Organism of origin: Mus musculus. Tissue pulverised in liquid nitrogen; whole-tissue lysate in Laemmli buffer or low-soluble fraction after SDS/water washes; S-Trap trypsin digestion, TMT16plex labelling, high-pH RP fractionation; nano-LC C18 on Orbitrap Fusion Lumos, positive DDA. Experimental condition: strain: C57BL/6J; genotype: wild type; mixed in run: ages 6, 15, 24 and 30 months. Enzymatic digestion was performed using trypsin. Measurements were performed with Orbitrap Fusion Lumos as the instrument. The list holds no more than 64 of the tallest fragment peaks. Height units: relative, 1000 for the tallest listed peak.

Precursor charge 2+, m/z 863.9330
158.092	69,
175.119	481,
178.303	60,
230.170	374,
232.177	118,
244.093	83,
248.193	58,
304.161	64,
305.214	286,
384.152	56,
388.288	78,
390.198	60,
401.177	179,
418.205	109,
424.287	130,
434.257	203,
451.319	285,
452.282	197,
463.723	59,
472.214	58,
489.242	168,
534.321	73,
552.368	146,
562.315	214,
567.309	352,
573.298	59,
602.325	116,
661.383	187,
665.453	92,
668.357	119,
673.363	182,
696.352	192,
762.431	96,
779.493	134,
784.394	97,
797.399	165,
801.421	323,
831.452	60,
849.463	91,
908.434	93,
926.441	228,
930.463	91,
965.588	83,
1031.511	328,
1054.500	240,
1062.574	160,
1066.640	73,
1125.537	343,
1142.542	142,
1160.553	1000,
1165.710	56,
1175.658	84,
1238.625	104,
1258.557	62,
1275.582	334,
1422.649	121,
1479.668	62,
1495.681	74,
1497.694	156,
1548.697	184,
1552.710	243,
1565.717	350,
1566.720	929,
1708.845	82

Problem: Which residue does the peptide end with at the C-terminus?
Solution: Arginine, symbol R.

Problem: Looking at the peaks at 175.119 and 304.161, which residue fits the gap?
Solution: Delta = 129.042; match: glutamate (E) (residue mass 129.043).

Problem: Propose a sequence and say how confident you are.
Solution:
1. [TMTpro]-FDETEQALANER [near certain]

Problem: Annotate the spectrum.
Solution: 158.092 y1-17, 175.119 y1, 244.093 int NE, 304.161 y2, 305.214 intact tag, 401.177 y3-17, 418.205 y3, 424.287 a1, 452.282 b1, 472.214 y4-17, 489.242 y4, 567.309 b2, 602.325 y5, 668.357 a3, 673.363 y6, 696.352 b3, 784.394 y7-17, 797.399 b4, 801.421 y7, 908.434 b5-18, 926.441 b5, 930.463 y8, 1031.511 y9, 1054.500 b6, 1125.537 b7, 1142.542 y10-18, 1160.553 y10, 1238.625 b8, 1258.557 y11-17, 1275.582 y11

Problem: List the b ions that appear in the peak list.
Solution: b1, b2, b3, b4, b5, b6, b7 and b8.